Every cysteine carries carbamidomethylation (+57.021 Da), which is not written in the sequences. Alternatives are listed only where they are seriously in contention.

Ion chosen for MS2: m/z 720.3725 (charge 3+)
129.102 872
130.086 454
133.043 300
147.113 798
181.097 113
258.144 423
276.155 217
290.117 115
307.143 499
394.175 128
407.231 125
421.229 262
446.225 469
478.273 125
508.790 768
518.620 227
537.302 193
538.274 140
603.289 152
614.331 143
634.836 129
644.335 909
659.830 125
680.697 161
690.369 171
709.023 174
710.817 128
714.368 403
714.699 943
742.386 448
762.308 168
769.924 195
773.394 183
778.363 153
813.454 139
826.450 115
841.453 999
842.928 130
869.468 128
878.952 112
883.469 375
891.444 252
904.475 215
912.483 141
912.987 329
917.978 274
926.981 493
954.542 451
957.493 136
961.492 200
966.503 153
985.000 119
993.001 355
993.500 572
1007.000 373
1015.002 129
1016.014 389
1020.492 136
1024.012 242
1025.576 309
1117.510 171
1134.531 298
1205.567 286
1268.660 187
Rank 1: LDTQRGAVLANELRNNSCK, probability 0.99
PTMs: only the fixed ones
Calculated mass: 2158.0913 Da
Intensity explained: 67%
Bonds covered: 13 of 18
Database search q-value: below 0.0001
Protein's organism: Trichoplusia ni
Neutral mass: 2158.096 Da
Order taken from the database: L1-D2, T3-R5, G6-A7, R14-N15
Peak assignments: y1-H2O at 129.10, y1-NH3 at 130.09, immonium C(cam) at 133.04, y1 at 147.11, y2-NH3 at 290.12, y2 at 307.14, y3 at 394.18, b8^2 at 421.23, y7^2 at 446.23, y10^2 at 603.29, b5 at 614.33, b12^2 at 634.84, y17^3 at 644.34, y11^2 at 659.83, parent-H2O^3 at 714.37, parent-NH3^3 at 714.70, b7 at 742.39, y14^2 at 773.39, y6 at 778.36, a8 at 813.45, b15^2 at 826.45, b8 at 841.45, y15-NH3^2 at 842.93, b16^2 at 883.47, y7 at 891.44, b17-H2O^2 at 917.98, b17^2 at 926.98, b9 at 954.54, y17-NH3^2 at 957.49, b18^2 at 1007.00, y18-NH3^2 at 1015.00, y8 at 1020.49, b10 at 1025.58, y9-NH3 at 1117.51, y9 at 1134.53, y10 at 1205.57, b12 at 1268.66

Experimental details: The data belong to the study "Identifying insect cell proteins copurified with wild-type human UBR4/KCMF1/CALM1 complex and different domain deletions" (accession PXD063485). Derived from Trichoplusia ni. The sample: strain: High Five cells; material: purified recombinant human UBR4/KCMF1/CALM1 complex with copurified insect proteins; extract: HisTrap affinity and size-exclusion purification. Digestion of the proteins employed trypsin. Setup: Orbitrap Exploris 480, HCD.